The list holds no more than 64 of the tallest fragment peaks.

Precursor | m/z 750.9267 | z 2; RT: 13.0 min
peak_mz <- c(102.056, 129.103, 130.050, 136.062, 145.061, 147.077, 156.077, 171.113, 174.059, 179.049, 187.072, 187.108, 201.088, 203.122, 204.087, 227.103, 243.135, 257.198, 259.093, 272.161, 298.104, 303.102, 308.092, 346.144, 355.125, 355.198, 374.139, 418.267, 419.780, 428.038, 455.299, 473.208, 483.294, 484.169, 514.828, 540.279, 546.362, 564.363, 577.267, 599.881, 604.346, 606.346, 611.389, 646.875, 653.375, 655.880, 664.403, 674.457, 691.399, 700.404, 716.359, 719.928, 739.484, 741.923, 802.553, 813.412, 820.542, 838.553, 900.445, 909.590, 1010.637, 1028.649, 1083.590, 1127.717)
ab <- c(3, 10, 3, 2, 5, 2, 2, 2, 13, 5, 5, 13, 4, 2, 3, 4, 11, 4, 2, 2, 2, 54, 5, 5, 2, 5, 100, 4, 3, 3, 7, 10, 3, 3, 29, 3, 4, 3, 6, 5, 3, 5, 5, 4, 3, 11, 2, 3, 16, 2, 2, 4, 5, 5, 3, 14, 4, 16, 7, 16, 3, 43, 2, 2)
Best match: [+42.0106]-MEAVPEKKKKVAT, 0.99
Modified residues: acetylation on the N-terminus
Chemical formula: C66H117N17O20S
Monoisotopic mass: 1499.8382 Da
Precursor error: +0.5 ppm
Intensity explained: 68%
Backbone bonds with an ion: 11 of 12
Source protein: Large ribosomal subunit protein uL30 (Rpl7, P14148)
Position in protein: 1-13
Taxon: Mus musculus
Observed mass: 1499.839 Da
Marked peaks:
y1-H2O 102.06
int(AV) 171.11
b1 174.06
int(EA) 201.09
int(PE) 227.10
int(KK) 257.20
y3-H2O 272.16
b2 303.10
a3 346.14
int(PEK) 355.20
b3 374.14
y4 418.27
b4 473.21
int(PEKK) 483.29
y9 2+ 514.83
y5 546.36
y10 2+ 564.36
y11 2+ 599.88
b10 2+ 606.35
int(PEKKK) 611.39
b11-H2O 2+ 646.88
b11 2+ 655.88
y12 2+ 664.40
y6 674.46
b12 2+ 691.40
int(PEKKKK) 739.48
prec-H2O 2+ 741.92
y7 802.55
y9-H2O 1010.64
y9 1028.65
b9 1083.59
y10 1127.72

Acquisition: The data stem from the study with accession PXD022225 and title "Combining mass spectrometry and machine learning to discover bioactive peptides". This one is from Mus musculus. Sample conditions: material: liver; strain: C57BL/KS; genotype: Lepr db/+; health: lean control; time: age 15 weeks. The peptides under study were measured in the absence of a protease digestion step. Dissociation method: HCD.